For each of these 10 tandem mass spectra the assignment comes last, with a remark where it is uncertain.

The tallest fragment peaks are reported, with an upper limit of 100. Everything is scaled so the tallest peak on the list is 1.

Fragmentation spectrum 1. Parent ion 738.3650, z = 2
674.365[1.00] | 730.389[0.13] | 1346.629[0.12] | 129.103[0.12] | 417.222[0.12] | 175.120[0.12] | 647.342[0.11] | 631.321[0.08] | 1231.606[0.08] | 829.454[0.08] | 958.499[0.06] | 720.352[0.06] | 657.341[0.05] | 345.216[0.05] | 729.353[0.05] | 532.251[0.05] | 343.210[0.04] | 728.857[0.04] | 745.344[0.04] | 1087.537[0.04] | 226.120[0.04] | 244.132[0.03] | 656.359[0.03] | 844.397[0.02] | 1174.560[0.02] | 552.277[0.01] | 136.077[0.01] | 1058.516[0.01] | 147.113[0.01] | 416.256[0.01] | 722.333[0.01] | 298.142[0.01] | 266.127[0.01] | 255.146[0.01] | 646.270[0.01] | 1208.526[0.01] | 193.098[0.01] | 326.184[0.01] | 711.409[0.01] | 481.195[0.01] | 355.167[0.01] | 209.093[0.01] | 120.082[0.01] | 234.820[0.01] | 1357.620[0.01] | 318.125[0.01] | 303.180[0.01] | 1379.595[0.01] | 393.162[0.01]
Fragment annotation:
y1+ +R	175.120
y2+ +Q	303.180
y3+ +N	417.222
y4+ +D	532.251
y5+ +V	631.321
y6+ +V	730.389
y7+ +V	829.454
y8+ +E	958.499
y9+ +E	1087.537
y10+ +S	1174.560
y11+ +G	1231.606
y12+ +D	1346.629
b2+ +KD	244.132
b6+	646.270
b7+ +V	745.344
b8+ +V	844.397
b10+ +VD	1058.516
b2-H2O+	226.120
precursor-H2O++	728.857
precursor-NH3++	729.353
Matches:
- KDGSEEVVVDNQR via the M+1 peak [99%]
Backbone bonds with an ion: 12 of 12

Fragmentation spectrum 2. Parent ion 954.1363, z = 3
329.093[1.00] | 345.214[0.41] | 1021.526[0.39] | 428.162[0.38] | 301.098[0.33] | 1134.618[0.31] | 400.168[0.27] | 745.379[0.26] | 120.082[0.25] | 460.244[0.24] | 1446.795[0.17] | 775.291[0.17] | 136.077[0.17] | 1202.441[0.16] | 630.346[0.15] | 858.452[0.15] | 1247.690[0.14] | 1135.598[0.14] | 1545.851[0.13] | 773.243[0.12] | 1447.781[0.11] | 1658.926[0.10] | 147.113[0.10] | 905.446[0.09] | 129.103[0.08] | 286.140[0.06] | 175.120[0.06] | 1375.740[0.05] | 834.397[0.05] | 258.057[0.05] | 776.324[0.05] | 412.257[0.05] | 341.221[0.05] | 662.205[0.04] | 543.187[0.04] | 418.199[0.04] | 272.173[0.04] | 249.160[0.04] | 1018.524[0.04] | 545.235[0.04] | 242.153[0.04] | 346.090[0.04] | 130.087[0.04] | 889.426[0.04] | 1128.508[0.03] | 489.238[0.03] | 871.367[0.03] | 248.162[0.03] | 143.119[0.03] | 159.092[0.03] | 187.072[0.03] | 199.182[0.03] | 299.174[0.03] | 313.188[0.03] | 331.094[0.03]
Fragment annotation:
y1+ +K	147.113
y2+ +T	248.162
y3+ +P	345.214
y4+ +D	460.244
y6+ +AV	630.346
y7+ +D	745.379
y8+ +L	858.452
y9+ +Y	1021.526
y10+ +L	1134.618
y11+ +L	1247.690
y12+ +Q	1375.740
y13+ +A	1446.795
y14+ +V	1545.851
y15+ +I	1658.926
b3+ +C(+39.99)GG	258.057
b4+ +A	329.093
b5+ +V	428.162
b6+ +D	543.187
b8+ +DD	773.243
b12+	1202.441
y1-H2O+	129.103
y1-NH3+	130.087
a4+	301.098
a5+	400.168
int(DA)	187.072
int(AVD)	286.140
int(ANI)	299.174
int(AQL)	313.188
int(NII)	341.221
int(DDD)	346.090
int(ANII)	412.257
imm. Y	136.077
Matches:
- C(+39.99)GGAVDDDMANIIVAQLLYLDAVDPTK [70%]
- none of these [30%]

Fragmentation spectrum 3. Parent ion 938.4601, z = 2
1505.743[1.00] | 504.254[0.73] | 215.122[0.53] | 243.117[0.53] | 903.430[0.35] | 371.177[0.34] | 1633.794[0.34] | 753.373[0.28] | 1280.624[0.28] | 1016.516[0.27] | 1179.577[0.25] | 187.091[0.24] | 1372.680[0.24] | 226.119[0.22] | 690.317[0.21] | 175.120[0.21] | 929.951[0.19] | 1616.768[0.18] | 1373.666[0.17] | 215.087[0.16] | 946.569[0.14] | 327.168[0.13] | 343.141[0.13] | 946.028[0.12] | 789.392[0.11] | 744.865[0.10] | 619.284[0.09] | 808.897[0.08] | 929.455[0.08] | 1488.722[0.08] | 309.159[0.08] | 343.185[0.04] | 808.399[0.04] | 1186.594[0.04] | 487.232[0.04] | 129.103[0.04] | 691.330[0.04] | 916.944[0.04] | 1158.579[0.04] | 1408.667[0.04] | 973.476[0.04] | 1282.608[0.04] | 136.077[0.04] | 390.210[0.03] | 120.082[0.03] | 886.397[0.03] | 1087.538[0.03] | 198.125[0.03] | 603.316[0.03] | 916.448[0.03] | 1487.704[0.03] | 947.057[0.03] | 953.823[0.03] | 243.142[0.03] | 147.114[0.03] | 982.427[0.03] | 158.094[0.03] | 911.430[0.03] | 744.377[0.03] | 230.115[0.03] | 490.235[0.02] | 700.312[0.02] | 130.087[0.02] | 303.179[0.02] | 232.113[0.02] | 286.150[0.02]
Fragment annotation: none made
Matches: no reliable match

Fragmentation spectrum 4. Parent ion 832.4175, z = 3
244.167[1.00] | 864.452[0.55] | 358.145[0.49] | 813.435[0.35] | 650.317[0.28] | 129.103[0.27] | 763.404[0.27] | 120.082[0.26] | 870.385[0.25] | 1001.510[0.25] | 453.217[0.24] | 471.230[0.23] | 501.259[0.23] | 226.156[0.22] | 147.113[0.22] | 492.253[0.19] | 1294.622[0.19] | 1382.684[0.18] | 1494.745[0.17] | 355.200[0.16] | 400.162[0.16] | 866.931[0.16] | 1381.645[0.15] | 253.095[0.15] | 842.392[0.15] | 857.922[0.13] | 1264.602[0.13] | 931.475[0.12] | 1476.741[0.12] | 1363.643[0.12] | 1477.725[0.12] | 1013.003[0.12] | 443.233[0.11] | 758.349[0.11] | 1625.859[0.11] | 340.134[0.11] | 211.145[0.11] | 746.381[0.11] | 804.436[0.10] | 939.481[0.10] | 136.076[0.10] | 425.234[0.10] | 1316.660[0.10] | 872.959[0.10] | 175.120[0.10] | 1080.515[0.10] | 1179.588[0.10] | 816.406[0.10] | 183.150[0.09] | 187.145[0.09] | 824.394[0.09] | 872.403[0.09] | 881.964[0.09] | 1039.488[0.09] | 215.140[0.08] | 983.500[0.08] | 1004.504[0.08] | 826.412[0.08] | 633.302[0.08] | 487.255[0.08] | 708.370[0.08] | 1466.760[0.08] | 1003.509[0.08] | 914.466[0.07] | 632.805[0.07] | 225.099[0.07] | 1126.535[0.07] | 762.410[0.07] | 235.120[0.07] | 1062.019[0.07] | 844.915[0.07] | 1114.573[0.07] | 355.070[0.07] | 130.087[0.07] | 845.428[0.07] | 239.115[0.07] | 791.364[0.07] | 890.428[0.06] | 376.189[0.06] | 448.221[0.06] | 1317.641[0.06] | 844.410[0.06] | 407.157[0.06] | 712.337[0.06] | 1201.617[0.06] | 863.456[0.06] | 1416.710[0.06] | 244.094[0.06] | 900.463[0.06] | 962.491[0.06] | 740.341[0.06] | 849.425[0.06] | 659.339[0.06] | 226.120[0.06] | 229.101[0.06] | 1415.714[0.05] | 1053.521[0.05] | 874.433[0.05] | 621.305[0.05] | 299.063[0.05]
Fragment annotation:
y1+ +K	147.113
y2+ +P	244.167
y4+ +NE	487.255
y5+ +Y	650.317
y6+ +I	763.404
y7+ +T	864.452
y8+ +H	1001.510
y8++	501.259
y9+ +L	1114.573
y10+ +S	1201.617
y11+ +D	1316.660
y12+ +V	1415.714
y12++	708.370
y14+ +PL	1625.859
y14++	813.435
y15++ +H	881.964
y16++ +D	939.481
y17++ +F	1013.003
b3+ +C(+39.99)LT	358.145
b4+ +L	471.230
b7+ +FDH	870.385
b9+ +PL	1080.515
b10+ +V	1179.588
b11+ +D	1294.622
b12+ +S	1381.645
b13+ +L	1494.745
b14++ +H	816.406
b15++ +T	866.931
b18++ +IYN	1062.019
b19++ +E	1126.535
y1-H2O+	129.103
y1-NH3+	130.087
y2-H2O+	226.156
y3-H2O+	355.200
y4-H2O++	235.120
y5-NH3+	633.302
y6-NH3+	746.381
y8-H2O+	983.500
y8-H2O++	492.253
y14-H2O++	804.436
y15-H2O++	872.959
y17-NH3++	1004.504
b3-H2O+	340.134
b4-H2O+	453.217
b12-H2O+	1363.643
b13-H2O+	1476.741
b15-H2O++	857.922
b16-H2O++	914.466
b18-NH3++	1053.521
a2+	229.101
a4+	443.233
a7+	842.392
precursor-H2O+++	826.412
int(PL-CO)	183.150
int(LT-CO)	187.145
int(PL)	211.145
int(LT)	215.140
int(DH-CO)	225.099
int(HT)	239.115
int(NE)	244.094
int(DH)	253.095
int(LFD)	376.189
int(FDH)	400.162
int(YNE)	407.157
imm. F	120.082
imm. Y	136.076
y12+ M+1	1416.710
Matches:
- C(+39.99)LTLFDHPLVDSLHTIYNEPK [70%]
- none of these [30%]

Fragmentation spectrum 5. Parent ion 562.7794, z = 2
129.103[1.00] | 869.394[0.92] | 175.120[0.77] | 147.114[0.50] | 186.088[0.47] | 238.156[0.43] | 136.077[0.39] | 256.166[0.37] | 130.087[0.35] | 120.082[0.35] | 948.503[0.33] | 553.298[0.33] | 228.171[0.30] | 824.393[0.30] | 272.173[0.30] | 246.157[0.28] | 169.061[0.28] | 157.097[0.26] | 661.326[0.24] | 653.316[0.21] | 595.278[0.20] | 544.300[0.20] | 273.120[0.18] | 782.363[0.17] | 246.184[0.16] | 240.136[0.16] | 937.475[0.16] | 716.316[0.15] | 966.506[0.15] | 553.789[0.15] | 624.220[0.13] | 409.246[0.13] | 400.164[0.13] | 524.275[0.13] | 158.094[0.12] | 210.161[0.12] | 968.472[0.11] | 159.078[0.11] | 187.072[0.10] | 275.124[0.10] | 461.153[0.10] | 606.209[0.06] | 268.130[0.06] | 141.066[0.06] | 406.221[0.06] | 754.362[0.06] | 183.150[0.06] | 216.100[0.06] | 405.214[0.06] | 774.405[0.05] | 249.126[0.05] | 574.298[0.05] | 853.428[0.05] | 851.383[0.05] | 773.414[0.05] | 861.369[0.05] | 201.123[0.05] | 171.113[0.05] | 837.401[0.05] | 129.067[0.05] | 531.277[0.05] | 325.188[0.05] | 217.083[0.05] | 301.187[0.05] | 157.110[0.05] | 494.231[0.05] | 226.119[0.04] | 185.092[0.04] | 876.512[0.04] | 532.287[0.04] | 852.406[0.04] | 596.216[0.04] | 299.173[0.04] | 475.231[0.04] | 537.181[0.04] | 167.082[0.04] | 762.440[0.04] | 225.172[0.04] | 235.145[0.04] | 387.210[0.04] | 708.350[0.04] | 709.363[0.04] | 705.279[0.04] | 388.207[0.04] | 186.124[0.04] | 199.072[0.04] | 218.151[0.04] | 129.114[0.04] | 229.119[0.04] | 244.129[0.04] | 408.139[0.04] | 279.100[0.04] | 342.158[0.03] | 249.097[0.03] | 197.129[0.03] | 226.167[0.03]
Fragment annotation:
y1+ +K	147.114
y2+ +V	246.184
y3+ +Y	409.246
y4+ +D	524.275
y5+ +E	653.316
y6+ +E	782.363
y7+ +S	869.394
y8+ +V	968.472
b1+ +(+27.99)-K	157.097
b2+ +V	256.166
b6+	716.316
y1-NH3+	130.087
y7-H2O+	851.383
b2-H2O+	238.156
b3-H2O+	325.188
b7-H2O+	861.369
a1+	129.103
a2+	228.171
int(SE-H2O)	199.072
int(SE)	217.083
int(DY)	279.100
int(SEED)	461.153
imm. Y	136.077
Matches:
- (+27.99)-KVSEEDYVK [85%]
- none of these [15%]
Backbone bonds with an ion: 8 of 8

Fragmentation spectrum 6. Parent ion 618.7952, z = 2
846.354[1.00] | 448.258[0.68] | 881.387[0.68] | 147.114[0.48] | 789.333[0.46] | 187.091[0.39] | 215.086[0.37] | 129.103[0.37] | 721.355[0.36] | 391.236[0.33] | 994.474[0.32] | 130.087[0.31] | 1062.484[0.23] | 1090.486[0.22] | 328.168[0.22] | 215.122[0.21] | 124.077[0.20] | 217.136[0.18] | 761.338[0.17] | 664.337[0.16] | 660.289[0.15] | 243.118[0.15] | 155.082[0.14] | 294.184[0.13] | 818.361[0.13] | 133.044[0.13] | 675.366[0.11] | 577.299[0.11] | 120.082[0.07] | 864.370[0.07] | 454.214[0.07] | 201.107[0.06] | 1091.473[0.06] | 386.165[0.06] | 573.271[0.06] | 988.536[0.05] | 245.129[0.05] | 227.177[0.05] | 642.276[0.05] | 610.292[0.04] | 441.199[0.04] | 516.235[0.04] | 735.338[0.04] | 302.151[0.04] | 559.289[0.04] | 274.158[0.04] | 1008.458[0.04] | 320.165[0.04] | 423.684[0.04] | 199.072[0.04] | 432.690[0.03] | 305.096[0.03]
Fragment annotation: none made
Matches: unknown

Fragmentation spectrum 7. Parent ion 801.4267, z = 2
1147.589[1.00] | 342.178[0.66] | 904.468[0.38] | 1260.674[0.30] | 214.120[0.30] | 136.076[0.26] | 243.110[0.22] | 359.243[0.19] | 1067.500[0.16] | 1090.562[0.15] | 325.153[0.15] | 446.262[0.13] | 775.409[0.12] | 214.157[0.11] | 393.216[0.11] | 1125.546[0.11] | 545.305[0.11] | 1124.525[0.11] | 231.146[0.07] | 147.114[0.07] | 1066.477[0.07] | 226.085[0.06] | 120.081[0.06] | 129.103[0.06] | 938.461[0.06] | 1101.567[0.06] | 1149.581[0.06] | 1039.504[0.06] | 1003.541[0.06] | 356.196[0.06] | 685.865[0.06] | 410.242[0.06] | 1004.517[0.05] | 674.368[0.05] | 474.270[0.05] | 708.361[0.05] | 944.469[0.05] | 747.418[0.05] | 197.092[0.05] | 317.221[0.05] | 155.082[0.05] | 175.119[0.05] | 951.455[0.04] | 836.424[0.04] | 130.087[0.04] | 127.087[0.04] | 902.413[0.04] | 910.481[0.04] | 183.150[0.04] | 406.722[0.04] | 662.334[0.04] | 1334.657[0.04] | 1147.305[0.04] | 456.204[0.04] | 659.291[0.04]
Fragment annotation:
y1+ +K	147.114
y3+ +AV	317.221
y4+ +E	446.262
y6+ +S(+27.99)I	674.368
y8+ +TE	904.468
y9+ +V	1003.541
y10+ +S	1090.562
y11+ +G	1147.589
y12+ +I	1260.674
b2+ +VN	214.120
b3+ +Q	342.178
y1-H2O+	129.103
y1-NH3+	130.087
y13-H2O++	685.865
b2-NH3+	197.092
b3-NH3+	325.153
int(NQ)	243.110
int(NQI)	356.196
Matches:
- VNQIGSVTES(+27.99)IEAVK [80%]
- VNQIGSVT(+27.99)ESIEAVK [5%]

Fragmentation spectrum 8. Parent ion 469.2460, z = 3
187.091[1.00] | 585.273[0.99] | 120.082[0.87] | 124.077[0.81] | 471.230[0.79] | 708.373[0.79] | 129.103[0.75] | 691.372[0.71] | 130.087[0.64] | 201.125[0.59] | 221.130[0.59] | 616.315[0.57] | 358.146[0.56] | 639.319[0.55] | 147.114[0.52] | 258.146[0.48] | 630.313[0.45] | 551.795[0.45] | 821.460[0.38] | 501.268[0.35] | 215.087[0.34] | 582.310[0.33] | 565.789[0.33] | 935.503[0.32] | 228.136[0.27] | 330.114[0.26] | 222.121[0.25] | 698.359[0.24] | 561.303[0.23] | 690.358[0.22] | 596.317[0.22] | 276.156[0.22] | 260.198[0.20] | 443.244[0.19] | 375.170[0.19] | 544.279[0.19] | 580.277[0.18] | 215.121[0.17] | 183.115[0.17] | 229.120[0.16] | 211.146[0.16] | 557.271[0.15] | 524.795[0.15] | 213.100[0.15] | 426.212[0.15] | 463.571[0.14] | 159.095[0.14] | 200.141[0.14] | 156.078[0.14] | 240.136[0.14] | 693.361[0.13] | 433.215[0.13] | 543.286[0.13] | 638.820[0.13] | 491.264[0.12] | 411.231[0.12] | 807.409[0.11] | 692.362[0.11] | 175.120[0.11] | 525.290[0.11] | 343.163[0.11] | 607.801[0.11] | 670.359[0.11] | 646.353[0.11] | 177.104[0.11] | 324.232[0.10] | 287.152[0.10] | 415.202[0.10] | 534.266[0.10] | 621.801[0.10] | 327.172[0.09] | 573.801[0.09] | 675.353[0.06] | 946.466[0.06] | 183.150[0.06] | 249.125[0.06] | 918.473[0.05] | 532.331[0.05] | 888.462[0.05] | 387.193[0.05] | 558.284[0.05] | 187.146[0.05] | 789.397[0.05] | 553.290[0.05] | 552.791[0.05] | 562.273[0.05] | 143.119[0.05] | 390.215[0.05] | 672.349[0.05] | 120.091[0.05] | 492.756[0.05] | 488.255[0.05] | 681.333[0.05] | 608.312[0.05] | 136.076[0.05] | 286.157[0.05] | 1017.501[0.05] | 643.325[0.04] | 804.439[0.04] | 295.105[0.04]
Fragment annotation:
y1+ +K	147.114
y2+ +E	276.156
y4+ +RE	561.303
y5+ +F	708.373
y6+ +L	821.460
y6++	411.231
y7+ +N	935.503
y8++ +I	524.795
b3+ +M(+15.99)LD(-18.01)	358.146
b4+ +I	471.230
b5+ +N	585.273
b6+ +L	698.359
b8++ +FR	501.268
b9++ +E	565.789
b10++ +E	630.313
y1-H2O+	129.103
y1-NH3+	130.087
y2-H2O+	258.146
y3-H2O+	387.193
y4-H2O+	543.286
y4-NH3+	544.279
y5-H2O+	690.358
y6-NH3+	804.439
y7-NH3+	918.473
b6-NH3+	681.333
b8-NH3++	492.756
b9-NH3++	557.271
b10-NH3++	621.801
a6+	670.359
precursor-NH3+++	463.571
int(IN-CO)	200.141
int(IN)	228.136
imm. F	120.082
Matches:
- M(+15.99)LD(-18.01)INLFREEK [65%]
- none of these [35%]

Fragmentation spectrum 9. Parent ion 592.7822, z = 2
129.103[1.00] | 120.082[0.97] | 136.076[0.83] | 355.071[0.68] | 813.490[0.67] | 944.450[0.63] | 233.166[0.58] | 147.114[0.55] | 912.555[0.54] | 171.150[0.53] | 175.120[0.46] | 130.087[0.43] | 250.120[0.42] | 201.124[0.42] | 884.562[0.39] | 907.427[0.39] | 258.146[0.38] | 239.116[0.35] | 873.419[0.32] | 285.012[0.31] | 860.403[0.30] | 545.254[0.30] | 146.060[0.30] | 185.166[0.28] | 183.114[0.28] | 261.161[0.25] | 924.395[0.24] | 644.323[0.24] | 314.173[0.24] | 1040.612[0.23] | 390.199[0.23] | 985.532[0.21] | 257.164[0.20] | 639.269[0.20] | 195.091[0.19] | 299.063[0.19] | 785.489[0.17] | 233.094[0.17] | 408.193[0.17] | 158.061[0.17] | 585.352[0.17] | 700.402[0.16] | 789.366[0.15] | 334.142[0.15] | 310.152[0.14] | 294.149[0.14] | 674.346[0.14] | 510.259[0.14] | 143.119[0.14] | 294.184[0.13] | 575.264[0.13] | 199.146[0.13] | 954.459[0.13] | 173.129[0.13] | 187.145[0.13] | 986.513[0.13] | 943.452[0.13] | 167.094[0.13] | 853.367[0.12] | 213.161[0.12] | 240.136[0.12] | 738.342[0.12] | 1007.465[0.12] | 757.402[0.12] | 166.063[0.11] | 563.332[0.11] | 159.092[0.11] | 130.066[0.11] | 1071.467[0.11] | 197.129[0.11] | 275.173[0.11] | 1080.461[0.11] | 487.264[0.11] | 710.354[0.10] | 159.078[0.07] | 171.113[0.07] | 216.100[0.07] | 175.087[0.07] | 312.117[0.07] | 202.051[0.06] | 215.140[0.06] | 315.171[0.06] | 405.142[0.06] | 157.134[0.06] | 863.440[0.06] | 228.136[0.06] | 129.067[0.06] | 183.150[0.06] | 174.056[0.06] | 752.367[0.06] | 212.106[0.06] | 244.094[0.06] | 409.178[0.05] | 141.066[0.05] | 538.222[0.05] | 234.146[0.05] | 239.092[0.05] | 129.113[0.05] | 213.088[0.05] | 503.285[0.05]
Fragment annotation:
y1+ +K	147.114
y2+ +M(+15.99)	294.149
y3+ +D	409.178
y4+ +E	538.222
y5+ +T	639.269
y6+ +V	738.342
y7+ +D	853.367
y8+ +A	924.395
y9+ +F	1071.467
b2+ +IF	261.161
y1-H2O+	129.103
y1-NH3+	130.087
y7-CH4SO+	789.366
y8-CH4SO+	860.403
a2+	233.166
imm. F	120.082
Matches:
- IFADVTEDM(+15.99)K [99%]
Backbone bonds with an ion: 9 of 9; Peptide ends: one end was not made by the enzyme

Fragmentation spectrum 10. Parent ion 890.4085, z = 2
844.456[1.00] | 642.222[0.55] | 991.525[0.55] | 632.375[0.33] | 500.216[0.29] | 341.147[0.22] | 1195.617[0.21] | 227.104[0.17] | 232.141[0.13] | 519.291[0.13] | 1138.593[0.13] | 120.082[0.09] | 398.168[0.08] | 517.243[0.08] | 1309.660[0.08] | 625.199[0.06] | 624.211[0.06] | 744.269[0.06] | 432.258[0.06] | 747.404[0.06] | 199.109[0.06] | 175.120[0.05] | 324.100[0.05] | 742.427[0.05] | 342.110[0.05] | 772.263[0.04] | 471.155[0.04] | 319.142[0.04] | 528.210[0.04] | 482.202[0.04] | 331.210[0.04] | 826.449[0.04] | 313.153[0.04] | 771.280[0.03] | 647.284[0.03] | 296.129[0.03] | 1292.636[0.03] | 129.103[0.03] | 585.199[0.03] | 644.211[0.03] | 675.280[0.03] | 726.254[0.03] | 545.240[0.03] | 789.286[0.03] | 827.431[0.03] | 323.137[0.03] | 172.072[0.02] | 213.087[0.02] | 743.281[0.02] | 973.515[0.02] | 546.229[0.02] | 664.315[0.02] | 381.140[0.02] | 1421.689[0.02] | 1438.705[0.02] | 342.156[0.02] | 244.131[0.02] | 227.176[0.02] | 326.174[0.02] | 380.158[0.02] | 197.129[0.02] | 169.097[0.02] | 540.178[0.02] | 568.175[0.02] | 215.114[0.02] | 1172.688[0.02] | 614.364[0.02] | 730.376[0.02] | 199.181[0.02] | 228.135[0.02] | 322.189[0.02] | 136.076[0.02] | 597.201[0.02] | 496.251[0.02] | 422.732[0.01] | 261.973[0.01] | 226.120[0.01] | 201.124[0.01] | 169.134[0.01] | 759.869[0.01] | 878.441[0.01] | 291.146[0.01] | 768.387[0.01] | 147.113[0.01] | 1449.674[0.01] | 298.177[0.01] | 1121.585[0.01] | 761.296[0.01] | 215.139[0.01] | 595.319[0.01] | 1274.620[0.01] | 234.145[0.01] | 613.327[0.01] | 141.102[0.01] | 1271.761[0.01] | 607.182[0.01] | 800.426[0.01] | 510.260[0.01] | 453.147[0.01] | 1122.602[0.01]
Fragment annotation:
y1+ +R	175.120
y2+ +G	232.141
y3+ +V	331.210
y4+ +T	432.258
y5+ +S	519.291
y6+ +L	632.375
y7+ +D	747.404
y8+ +P	844.456
y8++	422.732
y9+ +F	991.525
y10+ +F	1138.593
y11+ +G	1195.617
y12+ +N	1309.660
y13+ +E	1438.705
y14++ +P	768.387
b3+ +C(+39.99)TP	342.110
b4+ +E	471.155
b5+ +N	585.199
b6+ +G	642.222
b7+ +F	789.286
y2-NH3+	215.114
y6-H2O+	614.364
y7-NH3+	730.376
y8-H2O+	826.449
y8-NH3+	827.431
y9-H2O+	973.515
y12-NH3+	1292.636
y14-NH3++	759.869
b3-H2O+	324.100
b4-H2O+	453.147
b5-NH3+	568.175
b6-H2O+	624.211
b6-NH3+	625.199
b7-H2O+	771.280
b7-NH3+	772.263
a7+	761.296
int(NG)	172.072
int(TP)	199.109
int(LS)	201.124
int(PD)	213.087
int(PE)	227.104
int(NGF)	319.142
int(PEN-H2O)	323.137
int(PDL)	326.174
int(PEN)	341.147
int(PENG)	398.168
int(PENGF)	545.240
imm. F	120.082
Matches:
- C(+39.99)TPENGFFPDLSTVGR [75%]
- none of these [25%]

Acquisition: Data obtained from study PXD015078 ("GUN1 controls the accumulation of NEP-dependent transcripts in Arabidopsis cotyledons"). Biological source: Arabidopsis thaliana. Enzyme used for proteolysis: trypsin. Mass spectrometer: Q Exactive.